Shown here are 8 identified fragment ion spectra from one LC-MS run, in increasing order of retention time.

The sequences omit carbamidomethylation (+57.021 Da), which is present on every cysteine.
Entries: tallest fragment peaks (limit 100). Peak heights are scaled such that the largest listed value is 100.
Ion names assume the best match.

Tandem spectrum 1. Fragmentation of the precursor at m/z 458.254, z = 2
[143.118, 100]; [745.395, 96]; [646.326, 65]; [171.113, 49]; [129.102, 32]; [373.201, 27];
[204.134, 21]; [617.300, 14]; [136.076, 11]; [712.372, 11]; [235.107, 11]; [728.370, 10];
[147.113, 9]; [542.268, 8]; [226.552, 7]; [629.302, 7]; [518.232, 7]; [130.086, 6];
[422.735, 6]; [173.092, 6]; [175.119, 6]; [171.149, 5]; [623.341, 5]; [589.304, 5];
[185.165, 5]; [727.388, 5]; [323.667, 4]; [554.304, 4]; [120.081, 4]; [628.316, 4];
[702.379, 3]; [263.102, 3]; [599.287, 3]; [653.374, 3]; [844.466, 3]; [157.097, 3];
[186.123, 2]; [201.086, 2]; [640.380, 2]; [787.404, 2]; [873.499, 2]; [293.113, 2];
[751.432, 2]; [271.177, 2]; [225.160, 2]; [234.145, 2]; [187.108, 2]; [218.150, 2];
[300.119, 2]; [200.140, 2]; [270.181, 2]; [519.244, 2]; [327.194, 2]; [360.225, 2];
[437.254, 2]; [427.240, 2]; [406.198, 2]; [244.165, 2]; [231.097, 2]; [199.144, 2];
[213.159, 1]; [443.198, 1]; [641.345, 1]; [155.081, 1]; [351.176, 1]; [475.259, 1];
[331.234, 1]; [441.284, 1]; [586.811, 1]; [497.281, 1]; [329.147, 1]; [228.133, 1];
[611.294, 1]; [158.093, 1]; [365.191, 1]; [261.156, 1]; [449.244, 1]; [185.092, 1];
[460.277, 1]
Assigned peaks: 147.113 is y1, 204.134 is y2, 475.259 is y4, 589.304 is y5, 646.326 is y6, 323.667 is y6²⁺, 745.395 is y7, 373.201 is y7²⁺, 844.466 is y8, 422.735 is y8²⁺, 171.113 is b2, 270.181 is b3, 712.372 is b7, 129.102 is y1-H2O, 130.086 is y1-NH3, 186.123 is y2-H2O, 187.108 is y2-NH3, 628.316 is y6-H2O, 629.302 is y6-NH3, 727.388 is y7-H2O, 728.370 is y7-NH3, 143.118 is a2, 449.244 is parent-H2O²⁺, 157.097 is int(VG), 171.149 is int(VV-CO), 199.144 is int(VV), 427.240 is int(VGNR), 443.198 is int(GNRD)
Candidate: AVVGNRDGK - 99%
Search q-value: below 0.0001 | Stretches of unproven order: R6-D7

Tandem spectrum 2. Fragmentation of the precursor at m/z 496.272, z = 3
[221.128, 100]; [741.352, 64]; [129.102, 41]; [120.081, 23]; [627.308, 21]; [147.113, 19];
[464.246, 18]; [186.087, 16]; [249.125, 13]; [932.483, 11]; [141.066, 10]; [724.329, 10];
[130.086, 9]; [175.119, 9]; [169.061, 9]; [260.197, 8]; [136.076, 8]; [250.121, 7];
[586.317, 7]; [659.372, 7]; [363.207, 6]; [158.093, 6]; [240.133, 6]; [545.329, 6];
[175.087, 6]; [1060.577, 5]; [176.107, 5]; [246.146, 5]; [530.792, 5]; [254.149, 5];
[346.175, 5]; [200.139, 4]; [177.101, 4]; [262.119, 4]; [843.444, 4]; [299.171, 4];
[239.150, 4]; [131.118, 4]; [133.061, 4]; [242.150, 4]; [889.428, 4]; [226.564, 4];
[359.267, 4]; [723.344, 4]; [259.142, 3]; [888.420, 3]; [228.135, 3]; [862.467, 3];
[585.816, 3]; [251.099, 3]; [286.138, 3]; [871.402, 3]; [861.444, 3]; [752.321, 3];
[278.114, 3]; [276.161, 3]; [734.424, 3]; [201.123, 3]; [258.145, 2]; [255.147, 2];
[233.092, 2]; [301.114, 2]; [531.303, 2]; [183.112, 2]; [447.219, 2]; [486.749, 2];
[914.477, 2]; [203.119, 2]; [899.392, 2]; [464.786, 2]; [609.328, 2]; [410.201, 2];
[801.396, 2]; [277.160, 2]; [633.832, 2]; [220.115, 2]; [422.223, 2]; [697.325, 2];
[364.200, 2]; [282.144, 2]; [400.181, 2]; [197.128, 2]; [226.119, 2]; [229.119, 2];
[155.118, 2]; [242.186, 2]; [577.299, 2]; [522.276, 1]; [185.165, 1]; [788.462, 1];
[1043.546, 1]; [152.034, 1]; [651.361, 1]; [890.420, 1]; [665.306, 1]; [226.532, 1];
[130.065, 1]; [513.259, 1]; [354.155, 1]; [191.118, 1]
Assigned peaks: 147.113 is y1, 260.197 is y2, 359.267 is y3, 545.329 is y5, 659.372 is y6, 861.444 is y7, 932.483 is y8, 1060.577 is y9, 530.792 is y9²⁺, 651.361 is y11²⁺, 186.087 is b2, 299.171 is b3, 129.102 is y1-H2O, 130.086 is y1-NH3, 242.186 is y2-H2O, 422.223 is y7-H2O²⁺, 914.477 is y8-H2O, 1043.546 is y9-NH3, 522.276 is y9-NH3²⁺, 585.816 is y10-H2O²⁺, 169.061 is b2-NH3, 282.144 is b3-NH3, 410.201 is b4-NH3, 158.093 is a2, 286.138 is int(GEV), 301.114 is int(NGE), 400.181 is int(NGEV)
Candidate: ANLQKAW[+15.9949]NGEVLK - 90%
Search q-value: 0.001 | Stretches of unproven order: A1-N2, G9-E10

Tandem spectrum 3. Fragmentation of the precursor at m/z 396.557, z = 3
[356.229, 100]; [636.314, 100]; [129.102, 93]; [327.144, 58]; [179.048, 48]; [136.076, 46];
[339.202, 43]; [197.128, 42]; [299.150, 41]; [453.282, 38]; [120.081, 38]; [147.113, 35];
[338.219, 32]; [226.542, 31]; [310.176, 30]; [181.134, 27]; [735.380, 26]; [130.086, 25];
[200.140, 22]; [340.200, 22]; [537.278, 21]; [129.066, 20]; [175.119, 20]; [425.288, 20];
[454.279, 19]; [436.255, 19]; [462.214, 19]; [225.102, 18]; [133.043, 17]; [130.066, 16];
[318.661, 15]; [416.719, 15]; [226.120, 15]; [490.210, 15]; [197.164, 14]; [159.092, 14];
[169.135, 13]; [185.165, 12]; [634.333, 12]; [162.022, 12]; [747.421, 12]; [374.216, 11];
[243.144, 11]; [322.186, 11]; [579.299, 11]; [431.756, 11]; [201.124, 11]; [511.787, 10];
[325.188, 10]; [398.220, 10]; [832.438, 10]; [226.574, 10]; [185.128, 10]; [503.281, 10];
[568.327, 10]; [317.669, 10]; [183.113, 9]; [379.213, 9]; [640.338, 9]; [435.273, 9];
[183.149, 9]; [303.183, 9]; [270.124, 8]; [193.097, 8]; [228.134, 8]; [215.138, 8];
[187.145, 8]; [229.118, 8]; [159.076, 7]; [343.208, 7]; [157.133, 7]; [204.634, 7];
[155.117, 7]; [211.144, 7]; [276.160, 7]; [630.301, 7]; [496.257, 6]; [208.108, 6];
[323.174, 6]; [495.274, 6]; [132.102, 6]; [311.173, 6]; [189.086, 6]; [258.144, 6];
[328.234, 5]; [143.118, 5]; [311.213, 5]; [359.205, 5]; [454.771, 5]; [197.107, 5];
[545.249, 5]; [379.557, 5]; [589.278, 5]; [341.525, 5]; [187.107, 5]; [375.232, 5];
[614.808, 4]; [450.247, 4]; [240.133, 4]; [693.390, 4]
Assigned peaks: 147.113 is y1, 310.176 is y2, 496.257 is y3, 579.299 is y4, 636.314 is y5, 318.661 is y5²⁺, 735.380 is y6, 832.438 is y7, 416.719 is y7²⁺, 243.144 is b2, 356.229 is b3, 453.282 is b4, 129.102 is y1-H2O, 130.086 is y1-NH3, 226.120 is b2-NH3, 338.219 is b3-H2O, 339.202 is b3-NH3, 435.273 is b4-H2O, 436.255 is b4-NH3, 328.234 is a3, 425.288 is a4, 240.133 is int(VGT[-18.0106]), 325.188 is int(NLP), 327.144 is int(GT[-18.0106]W), 490.210 is int(GT[-18.0106]WY), 136.076 is imm. Y, 159.092 is imm. W
Candidate: KNLPVGT[-18.0106]WYK - 90%
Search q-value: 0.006 | Stretches of unproven order: K1-N2

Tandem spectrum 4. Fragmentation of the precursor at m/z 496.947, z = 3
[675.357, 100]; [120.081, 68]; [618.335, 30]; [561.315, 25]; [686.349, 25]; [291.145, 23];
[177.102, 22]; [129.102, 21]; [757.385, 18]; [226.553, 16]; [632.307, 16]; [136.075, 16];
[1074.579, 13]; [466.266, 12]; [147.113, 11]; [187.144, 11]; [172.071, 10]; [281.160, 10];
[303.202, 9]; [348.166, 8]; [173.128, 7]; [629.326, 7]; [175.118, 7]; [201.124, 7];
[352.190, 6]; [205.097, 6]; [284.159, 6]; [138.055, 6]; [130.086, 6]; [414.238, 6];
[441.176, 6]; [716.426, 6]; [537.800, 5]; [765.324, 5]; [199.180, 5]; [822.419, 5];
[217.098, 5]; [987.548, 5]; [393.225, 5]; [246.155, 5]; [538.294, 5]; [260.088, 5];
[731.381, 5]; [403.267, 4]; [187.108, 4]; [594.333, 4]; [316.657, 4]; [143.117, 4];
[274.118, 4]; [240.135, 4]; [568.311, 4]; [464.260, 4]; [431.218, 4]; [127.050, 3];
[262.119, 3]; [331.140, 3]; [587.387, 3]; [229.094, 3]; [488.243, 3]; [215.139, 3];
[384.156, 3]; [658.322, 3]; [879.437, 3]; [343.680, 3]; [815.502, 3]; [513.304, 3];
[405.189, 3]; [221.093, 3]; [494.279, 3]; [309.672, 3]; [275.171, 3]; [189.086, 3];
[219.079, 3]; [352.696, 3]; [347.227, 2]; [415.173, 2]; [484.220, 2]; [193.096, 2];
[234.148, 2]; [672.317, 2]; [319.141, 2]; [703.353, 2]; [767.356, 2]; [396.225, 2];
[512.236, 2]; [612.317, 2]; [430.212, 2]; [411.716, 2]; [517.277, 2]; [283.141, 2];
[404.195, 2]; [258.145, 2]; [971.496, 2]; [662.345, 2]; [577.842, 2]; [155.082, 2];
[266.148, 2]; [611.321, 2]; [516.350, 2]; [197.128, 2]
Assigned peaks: 147.113 is y1, 275.171 is y2, 403.267 is y3, 516.350 is y4, 587.387 is y5, 716.426 is y6, 815.502 is y7, 987.548 is y9, 494.279 is y9²⁺, 1074.579 is y10, 594.333 is y11²⁺, 201.124 is b2, 129.102 is y1-H2O, 130.086 is y1-NH3, 258.145 is y2-NH3, 284.159 is b3-H2O, 173.128 is a2
Candidate: ISTLSGDVEALKQK - 90%
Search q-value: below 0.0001 | Stretches of unproven order: I1-S2, G6-D7

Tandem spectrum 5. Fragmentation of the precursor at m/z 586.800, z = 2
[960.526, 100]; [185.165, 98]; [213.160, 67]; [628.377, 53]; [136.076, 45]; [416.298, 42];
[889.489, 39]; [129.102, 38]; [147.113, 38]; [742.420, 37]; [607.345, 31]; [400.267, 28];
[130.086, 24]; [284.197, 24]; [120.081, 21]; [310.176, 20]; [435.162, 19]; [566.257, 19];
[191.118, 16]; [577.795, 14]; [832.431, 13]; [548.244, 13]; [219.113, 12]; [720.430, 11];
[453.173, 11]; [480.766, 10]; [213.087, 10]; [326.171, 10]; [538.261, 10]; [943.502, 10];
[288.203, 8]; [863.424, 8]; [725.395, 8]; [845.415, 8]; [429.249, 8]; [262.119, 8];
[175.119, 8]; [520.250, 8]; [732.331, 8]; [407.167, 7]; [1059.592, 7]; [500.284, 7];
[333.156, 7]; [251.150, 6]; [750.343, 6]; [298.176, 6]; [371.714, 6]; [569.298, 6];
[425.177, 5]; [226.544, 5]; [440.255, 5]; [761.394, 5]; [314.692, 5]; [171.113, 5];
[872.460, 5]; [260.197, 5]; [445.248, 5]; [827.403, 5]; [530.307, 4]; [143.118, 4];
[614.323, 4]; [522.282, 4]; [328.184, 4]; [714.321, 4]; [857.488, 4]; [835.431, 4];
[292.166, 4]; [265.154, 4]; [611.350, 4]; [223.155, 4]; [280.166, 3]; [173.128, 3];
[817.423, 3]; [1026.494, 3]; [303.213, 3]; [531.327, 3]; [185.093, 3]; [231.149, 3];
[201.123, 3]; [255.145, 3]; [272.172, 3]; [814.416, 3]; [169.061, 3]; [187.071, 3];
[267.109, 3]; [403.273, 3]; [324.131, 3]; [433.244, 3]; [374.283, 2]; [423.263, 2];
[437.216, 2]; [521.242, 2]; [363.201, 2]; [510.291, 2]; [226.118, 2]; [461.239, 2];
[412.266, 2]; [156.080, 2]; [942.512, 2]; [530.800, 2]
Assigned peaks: 147.113 is y1, 310.176 is y2, 423.263 is y3, 510.291 is y4, 607.345 is y5, 720.430 is y6, 857.488 is y7, 429.249 is y7²⁺, 522.282 is y9²⁺, 187.071 is b2, 453.173 is b4, 566.257 is b5, 750.343 is b7, 863.424 is b8, 1026.494 is b9, 129.102 is y1-H2O, 130.086 is y1-NH3, 292.166 is y2-H2O, 169.061 is b2-H2O, 435.162 is b4-H2O, 548.244 is b5-H2O, 732.331 is b7-H2O, 845.415 is b8-H2O, 425.177 is a4, 538.261 is a5, 835.431 is a8, 577.795 is parent-H2O²⁺, 280.166 is int(LPS-H2O), 298.176 is int(LPS), 324.131 is int(GEH), 437.216 is int(GEHL), 461.239 is int(PSLY), 136.076 is imm. Y
Candidate: EGEHLPSLYK - 99%
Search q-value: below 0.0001 | Stretches of unproven order: none

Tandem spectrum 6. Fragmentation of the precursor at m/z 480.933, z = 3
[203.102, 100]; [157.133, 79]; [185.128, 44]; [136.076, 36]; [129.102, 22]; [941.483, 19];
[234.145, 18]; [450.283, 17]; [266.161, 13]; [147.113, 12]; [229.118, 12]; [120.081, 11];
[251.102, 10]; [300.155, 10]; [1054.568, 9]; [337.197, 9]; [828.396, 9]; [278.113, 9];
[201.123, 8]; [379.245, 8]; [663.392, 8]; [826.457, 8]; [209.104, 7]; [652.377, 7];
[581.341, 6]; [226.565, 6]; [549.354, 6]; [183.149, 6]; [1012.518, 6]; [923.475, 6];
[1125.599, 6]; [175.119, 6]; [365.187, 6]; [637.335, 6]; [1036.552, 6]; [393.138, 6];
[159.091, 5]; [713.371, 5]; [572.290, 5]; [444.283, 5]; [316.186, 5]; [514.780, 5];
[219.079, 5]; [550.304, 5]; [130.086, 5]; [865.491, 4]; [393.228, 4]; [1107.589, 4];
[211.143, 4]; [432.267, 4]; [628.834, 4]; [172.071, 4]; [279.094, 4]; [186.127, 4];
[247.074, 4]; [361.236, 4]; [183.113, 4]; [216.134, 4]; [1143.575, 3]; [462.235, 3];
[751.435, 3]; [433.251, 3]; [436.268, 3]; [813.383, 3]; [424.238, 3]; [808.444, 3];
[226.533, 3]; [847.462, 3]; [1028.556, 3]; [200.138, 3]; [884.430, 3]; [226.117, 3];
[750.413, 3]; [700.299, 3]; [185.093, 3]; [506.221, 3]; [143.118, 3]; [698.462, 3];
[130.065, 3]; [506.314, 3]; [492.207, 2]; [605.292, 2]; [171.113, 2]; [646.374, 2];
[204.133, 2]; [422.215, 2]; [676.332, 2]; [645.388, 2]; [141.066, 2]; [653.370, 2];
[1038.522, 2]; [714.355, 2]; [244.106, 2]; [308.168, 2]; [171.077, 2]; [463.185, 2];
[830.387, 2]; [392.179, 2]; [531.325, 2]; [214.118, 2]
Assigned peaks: 203.102 is y2, 316.186 is y3, 444.283 is y4, 581.341 is y5, 652.377 is y6, 751.435 is y7, 865.491 is y8, 433.251 is y8²⁺, 1028.556 is y9, 514.780 is y9²⁺, 1143.575 is y10, 572.290 is y10²⁺, 628.834 is y11²⁺, 185.128 is b2, 1125.599 is b10, 185.093 is y2-H2O, 424.238 is y8-H2O²⁺, 1107.589 is b10-H2O, 157.133 is a2, 143.118 is int(VA-CO), 171.113 is int(VA), 183.149 is int(LP-CO), 201.123 is int(LD-CO), 209.104 is int(AH), 211.143 is int(LP), 214.118 is int(NV), 229.118 is int(LD), 266.161 is int(HK), 278.113 is int(YN), 300.155 is int(ALD), 337.197 is int(AHK), 379.245 is int(HKL), 392.179 is int(LDY), 393.138 is int(DYN), 422.215 is int(NVAH), 436.268 is int(VAHK), 450.283 is int(AHKL), 492.207 is int(DYNV), 506.221 is int(LDYN), 136.076 is imm. Y
Candidate: LALDYNVAHKLPS - 99%
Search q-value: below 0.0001 | Stretches of unproven order: L1-A2, P12-S13

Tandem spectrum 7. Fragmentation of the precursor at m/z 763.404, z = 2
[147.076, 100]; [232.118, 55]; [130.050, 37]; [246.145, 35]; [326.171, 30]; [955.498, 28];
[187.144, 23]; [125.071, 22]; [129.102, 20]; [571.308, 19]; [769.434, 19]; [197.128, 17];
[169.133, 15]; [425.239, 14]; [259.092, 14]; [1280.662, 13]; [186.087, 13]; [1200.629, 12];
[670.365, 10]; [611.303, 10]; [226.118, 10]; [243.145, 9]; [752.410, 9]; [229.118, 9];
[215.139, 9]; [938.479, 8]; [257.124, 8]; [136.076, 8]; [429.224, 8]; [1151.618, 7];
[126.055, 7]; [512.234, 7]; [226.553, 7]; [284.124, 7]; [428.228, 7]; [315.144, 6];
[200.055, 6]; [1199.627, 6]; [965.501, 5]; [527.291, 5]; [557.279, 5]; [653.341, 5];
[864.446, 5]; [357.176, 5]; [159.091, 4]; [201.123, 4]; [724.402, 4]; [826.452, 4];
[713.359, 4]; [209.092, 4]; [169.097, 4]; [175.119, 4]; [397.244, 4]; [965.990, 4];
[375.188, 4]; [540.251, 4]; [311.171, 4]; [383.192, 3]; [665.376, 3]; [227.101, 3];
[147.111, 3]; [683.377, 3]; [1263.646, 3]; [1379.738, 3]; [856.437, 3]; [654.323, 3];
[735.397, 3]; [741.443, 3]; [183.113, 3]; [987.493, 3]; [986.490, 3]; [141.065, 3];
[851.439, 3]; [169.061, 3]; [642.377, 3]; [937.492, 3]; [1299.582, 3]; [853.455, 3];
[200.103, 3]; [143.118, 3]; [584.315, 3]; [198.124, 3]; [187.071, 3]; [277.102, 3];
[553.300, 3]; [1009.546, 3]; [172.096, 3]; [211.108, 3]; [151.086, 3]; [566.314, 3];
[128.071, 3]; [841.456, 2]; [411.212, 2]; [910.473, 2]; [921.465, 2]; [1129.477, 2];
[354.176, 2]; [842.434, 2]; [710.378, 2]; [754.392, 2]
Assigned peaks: 147.076 is y1, 246.145 is y2, 375.188 is y3, 571.308 is y5, 856.437 is y8, 243.145 is b2, 429.224 is b3, 557.279 is b4, 670.365 is b5, 769.434 is b6, 826.452 is b7, 955.498 is b8, 1151.618 is b10, 1280.662 is b11, 1379.738 is b12, 130.050 is y1-NH3, 229.118 is y2-NH3, 357.176 is y3-H2O, 553.300 is y5-H2O, 226.118 is b2-NH3, 411.212 is b3-H2O, 540.251 is b4-NH3, 653.341 is b5-NH3, 752.410 is b6-NH3, 937.492 is b8-H2O, 938.479 is b8-NH3, 1263.646 is b11-NH3, 741.443 is a6, 754.392 is parent-H2O²⁺, 169.061 is int(GE-H2O), 169.133 is int(PV-CO), 187.071 is int(GE), 197.128 is int(PV), 209.092 is int(EP-H2O), 227.101 is int(EP), 284.124 is int(GEP), 315.144 is int(WQ), 326.171 is int(EPV), 383.192 is int(VGEP), 425.239 is int(PVEV), 428.228 is int(WQL), 159.091 is imm. W
Candidate: NKWQLVGEPVEVQ - 99%
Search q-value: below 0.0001 | Stretches of unproven order: N1-K2, P9-V10

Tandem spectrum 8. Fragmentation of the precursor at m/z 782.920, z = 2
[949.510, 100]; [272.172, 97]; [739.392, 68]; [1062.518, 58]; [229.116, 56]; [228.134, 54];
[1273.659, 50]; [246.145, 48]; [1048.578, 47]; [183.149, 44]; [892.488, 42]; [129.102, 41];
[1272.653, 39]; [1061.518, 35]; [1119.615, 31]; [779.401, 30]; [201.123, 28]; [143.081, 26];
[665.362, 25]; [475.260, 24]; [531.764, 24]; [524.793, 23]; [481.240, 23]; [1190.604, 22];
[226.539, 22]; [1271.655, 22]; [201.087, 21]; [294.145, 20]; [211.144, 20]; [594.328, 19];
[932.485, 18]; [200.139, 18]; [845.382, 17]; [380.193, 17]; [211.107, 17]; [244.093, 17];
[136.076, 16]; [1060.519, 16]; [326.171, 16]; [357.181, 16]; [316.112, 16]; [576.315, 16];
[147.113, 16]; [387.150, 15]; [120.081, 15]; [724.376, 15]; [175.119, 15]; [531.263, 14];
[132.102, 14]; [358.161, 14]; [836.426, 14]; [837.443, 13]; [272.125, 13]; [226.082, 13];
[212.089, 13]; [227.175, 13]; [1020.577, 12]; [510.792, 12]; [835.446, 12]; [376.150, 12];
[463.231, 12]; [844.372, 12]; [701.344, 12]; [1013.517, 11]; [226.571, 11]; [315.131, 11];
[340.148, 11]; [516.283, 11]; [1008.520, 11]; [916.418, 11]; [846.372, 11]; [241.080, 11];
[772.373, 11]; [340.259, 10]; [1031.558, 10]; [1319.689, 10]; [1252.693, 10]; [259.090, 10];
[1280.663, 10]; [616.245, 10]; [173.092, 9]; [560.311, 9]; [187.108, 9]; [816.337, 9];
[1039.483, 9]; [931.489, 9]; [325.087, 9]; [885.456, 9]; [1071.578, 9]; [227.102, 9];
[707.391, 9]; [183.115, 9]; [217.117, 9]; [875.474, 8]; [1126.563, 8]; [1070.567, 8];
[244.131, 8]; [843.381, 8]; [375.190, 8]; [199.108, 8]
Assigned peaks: 132.102 is y1, 246.145 is y2, 375.190 is y3, 380.193 is b3, 481.240 is b4, 594.328 is b5, 665.362 is b6, 779.401 is b7, 892.488 is b8, 949.510 is b9, 475.260 is b9²⁺, 1048.578 is b10, 524.793 is b10²⁺, 1119.615 is b11, 560.311 is b11²⁺, 1319.689 is b13, 228.134 is y2-H2O, 229.116 is y2-NH3, 357.181 is y3-H2O, 358.161 is y3-NH3, 463.231 is b4-H2O, 576.315 is b5-H2O, 932.485 is b9-NH3, 1031.558 is b10-NH3, 516.283 is b10-NH3²⁺, 1020.577 is a10, 272.125 is int(AAE), 315.131 is int(AEN)
Candidate: LEHTIANLGVAAENL - 99%
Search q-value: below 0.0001 | Stretches of unproven order: L1-H3

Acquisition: Organism: Fervidobacterium pennivorans DSM 9078. Recorded for this sample: strain: DSM 9078; genome: CP003260. The peptides come from proteins digested with trypsin. For these measurements the instrument was Orbitrap Exploris 480.